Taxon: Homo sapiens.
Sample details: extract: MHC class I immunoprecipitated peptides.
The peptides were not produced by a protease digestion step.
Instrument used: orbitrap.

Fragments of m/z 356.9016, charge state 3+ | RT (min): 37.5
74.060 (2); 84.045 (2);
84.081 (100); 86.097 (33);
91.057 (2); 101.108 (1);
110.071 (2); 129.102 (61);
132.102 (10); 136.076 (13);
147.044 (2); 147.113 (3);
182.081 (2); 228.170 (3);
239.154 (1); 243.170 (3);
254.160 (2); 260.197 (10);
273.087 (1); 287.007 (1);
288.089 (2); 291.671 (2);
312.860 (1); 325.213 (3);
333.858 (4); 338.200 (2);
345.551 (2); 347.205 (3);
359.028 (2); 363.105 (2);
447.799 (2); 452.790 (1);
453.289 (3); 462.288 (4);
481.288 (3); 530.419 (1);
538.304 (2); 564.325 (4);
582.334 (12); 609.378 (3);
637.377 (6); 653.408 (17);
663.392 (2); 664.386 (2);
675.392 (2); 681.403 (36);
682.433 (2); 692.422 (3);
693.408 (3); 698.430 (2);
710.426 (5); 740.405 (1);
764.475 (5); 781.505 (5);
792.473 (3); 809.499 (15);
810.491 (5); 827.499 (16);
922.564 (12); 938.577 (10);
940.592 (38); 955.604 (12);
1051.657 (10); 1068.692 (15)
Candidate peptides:
1. PRQVTVKLK, strong
Modifications: none
Formula: C48H89N15O12
Error: +1.4 ppm
Intensity explained: 62%
Cleavages seen: 6 of 8
Order not fixed by the main ion series: P1-R2, Q3-V4
Annotation: y1++ (74.06) | immonium Q-NH3 (84.05) | immonium K-NH3 (84.08) | immonium L/I (86.10) | immonium K (101.11) | y1-H2O (129.10) | y1 (147.11) | y2-NH3 (243.17) | b2 (254.16) | y2 (260.20) | b5++ (291.67) | b8-H2O++ (452.79) | b4 (481.29) | b5-H2O (564.33) | b5 (582.33) | a6 (653.41) | b6-H2O (663.39) | b6 (681.40) | a7 (781.51) | b7-NH3 (792.47) | b7 (809.50) | prec (1068.69)